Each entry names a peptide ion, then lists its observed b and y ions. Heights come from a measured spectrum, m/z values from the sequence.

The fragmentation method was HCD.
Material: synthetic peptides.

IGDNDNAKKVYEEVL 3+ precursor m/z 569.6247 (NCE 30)
132.102 78 y1
171.113 19 b2
231.170 30 y2
286.140 8 b3
360.213 2 y3
400.183 4 b4
478.743 2 b9^2+
515.210 7 b5
528.278 5 b10^2+
609.809 6 b11^2+
629.253 3 b6
652.319 3 y5
674.331 10 b12^2+
700.290 5 b7
711.367 11 y12^2+
738.852 49 b13^2+
768.881 14 y13^2+
788.386 29 b14^2+
797.391 100 y14^2+
828.385 3 b8
879.482 3 y7
956.480 2 b9
1007.577 2 y8
1055.548 4 b10
1218.611 1 b11

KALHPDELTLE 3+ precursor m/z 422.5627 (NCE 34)
148.060 100 y1
261.145 10 y2
313.223 2 b3
331.685 7 b6^2+
396.206 28 b7^2+
450.282 25 b4
452.748 13 b8^2+
503.272 5 b9^2+
662.362 3 b6
791.405 10 b7
904.489 7 b8
1005.536 4 b9

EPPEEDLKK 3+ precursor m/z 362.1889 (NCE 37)
147.113 84 y1
194.650 17 y3^2+
227.103 100 b2
275.208 80 y2
324.155 4 b3
388.292 37 y3
429.732 7 y7^2+
503.319 20 y4
632.361 21 y5
761.404 38 y6
858.457 1 y7

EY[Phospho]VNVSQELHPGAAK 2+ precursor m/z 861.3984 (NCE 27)
147.113 4 y1
218.150 5 y2
346.208 5 y4
373.080 20 b2
443.261 70 y5
472.148 18 b3
580.320 18 y6
586.191 21 b4
625.828 8 y12^2+
675.362 20 y13^2+
685.259 29 b5
693.404 11 y7
788.346 4 b14^2+
796.877 4 y14^2+
822.447 20 y8
900.350 8 b7
950.505 13 y9
1029.392 9 b8
1037.537 100 y10
1136.606 15 y11
1250.649 27 y12
1279.535 17 b10
1349.717 7 y13

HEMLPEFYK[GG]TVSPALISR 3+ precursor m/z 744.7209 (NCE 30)
175.119 5 y1
262.151 9 y2
267.109 27 b2
304.647 1 b5^2+
328.708 5 y6^2+
375.235 7 y3
398.149 19 b3
488.319 4 y4
511.233 59 b4
559.356 5 y5
593.351 10 y10^2+
608.286 3 b5
645.303 5 b9^2+
656.409 69 y6
674.883 5 y11^2+
695.827 4 b10^2+
737.329 25 b6
743.441 100 y7
788.877 2 b12^2+
842.509 62 y8
861.465 13 y14^2+
884.397 32 b7
918.007 3 y15^2+
943.557 88 y9
983.527 1 y16^2+
1047.460 32 b8
1185.695 14 y10
1289.598 3 b9
1348.758 4 y11

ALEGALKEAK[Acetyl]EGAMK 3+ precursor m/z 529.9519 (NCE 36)
147.113 56 y1
185.128 70 b2
278.153 35 y2
314.171 3 b3
349.190 9 y3
353.184 16 y6^2+
371.193 20 b4
406.212 45 y4
517.271 49 y9^2+
527.301 2 b10^2+
535.254 37 y5
573.813 26 y10^2+
609.332 14 y11^2+
620.333 3 b12^2+
637.842 66 y12^2+
702.364 74 y13^2+
705.360 26 y6
758.906 3 y14^2+
776.397 56 y7
812.451 2 b8
905.440 100 y8
1033.535 60 y9
1146.619 10 y10

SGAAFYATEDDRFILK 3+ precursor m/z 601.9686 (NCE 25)
145.061 21 b2
147.113 4 y1
216.098 38 b3
260.197 4 y2
287.135 17 b4
396.242 2 y6^2+
434.203 7 b5
568.801 7 y9^2+
604.320 28 y10^2+
676.450 2 y5
685.851 73 y11^2+
759.385 100 y12^2+
794.904 83 y13^2+
830.422 34 y14^2+
858.933 20 y15^2+
1136.595 2 y9

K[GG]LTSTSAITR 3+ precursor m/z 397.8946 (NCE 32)
175.119 27 y1
195.129 5 y3^2+
276.167 55 y2
356.229 17 b2
389.251 100 y3
457.277 15 b3
460.288 68 y4
544.309 7 b4
547.320 65 y5
645.357 6 b5
648.367 14 y6
732.389 3 b6
735.400 10 y7
803.426 2 b7
836.447 3 y8

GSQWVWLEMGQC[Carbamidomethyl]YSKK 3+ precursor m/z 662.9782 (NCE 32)
145.061 19 b2
147.113 18 y1
273.119 14 b3
275.208 8 y2
343.171 6 y5^2+
362.240 21 y3
435.711 9 y7^2+
459.199 21 b4
501.231 22 y8^2+
525.303 15 y4
558.267 8 b5
565.752 14 y9^2+
622.294 46 y10^2+
685.334 31 y5
715.334 93 y11^2+
764.868 37 y12^2+
813.392 10 y6
857.908 40 y13^2+
870.414 87 y7
1001.454 89 y8
1130.497 100 y9
1243.581 66 y10
1429.660 41 y11
1528.729 7 y12